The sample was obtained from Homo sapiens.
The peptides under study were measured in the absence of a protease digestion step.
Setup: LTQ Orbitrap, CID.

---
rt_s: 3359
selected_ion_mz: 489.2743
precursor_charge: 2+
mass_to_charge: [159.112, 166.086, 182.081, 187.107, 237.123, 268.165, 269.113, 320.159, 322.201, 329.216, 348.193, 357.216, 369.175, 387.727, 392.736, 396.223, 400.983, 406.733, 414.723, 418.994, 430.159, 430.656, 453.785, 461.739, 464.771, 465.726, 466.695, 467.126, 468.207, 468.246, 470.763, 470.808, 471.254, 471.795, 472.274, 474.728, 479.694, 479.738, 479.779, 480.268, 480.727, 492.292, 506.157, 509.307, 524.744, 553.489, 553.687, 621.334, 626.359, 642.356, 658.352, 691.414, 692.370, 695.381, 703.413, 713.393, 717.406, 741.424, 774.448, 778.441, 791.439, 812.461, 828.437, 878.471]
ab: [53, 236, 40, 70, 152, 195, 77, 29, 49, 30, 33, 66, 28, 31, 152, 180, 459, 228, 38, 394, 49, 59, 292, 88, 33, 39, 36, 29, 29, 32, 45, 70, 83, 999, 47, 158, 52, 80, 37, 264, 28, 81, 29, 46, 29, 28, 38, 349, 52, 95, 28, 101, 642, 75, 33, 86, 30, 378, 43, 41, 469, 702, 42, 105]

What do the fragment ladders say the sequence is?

Precursor m/z = 489.2743, charge = 2+, neutral mass = 976.534 Da.

The y-ion series, read from the C-terminus, with a start of 19.018 (water plus a proton):
y1 166.086: +147.068 = F
y2 237.123: +71.037 = A
y4 492.292: +255.169 = maybe R + V; order not shown
y5 621.334: +129.042 = E
y6 692.370: +71.036 = A
y7 791.439: +99.069 = V
y8 878.471: +87.032 = S
Whole peptide (MH+) minus the last y ion: 99.07 = V

From a start of one proton (1.007), the b ions read from the N-terminal end:
b2 187.107: +186.100 = maybe S + V; order not shown
b4 357.216: +170.109 = maybe A + V, or G + L/I; order not shown
b6 642.356: +285.140 = maybe E + R, or V + W; order not shown
b7 741.424: +99.068 = V
b8 812.461: +71.037 = A
Subtracting water and the last b ion from MH+: 147.07 = F

Between the cleavages of b 642.356 and y 492.292, by the precursor mass: 156.10 = R

With a calculated mass of 976.534 Da, VSVAERVAF is the matched peptide.

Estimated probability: 0.99
Peaks accounted for: 812.461 (b(8)); 692.370 (y(6)); 791.439 (y(7)); 741.424 (b(7)); 621.334 (y(5)); 480.268 (precursor-H2O 2+); 166.086 (y(1)); 406.733 (b(8) 2+); 268.165 (b(3)-H2O); 396.223 (y(7) 2+); 237.123 (y(2)); 878.471 (y(8)); 642.356 (b(6)); 492.292 (y(4)); 187.107 (b(2)); 357.216 (b(4)); 159.112 (a(2)); 468.246 (b(5)-H2O); 329.216 (a(4))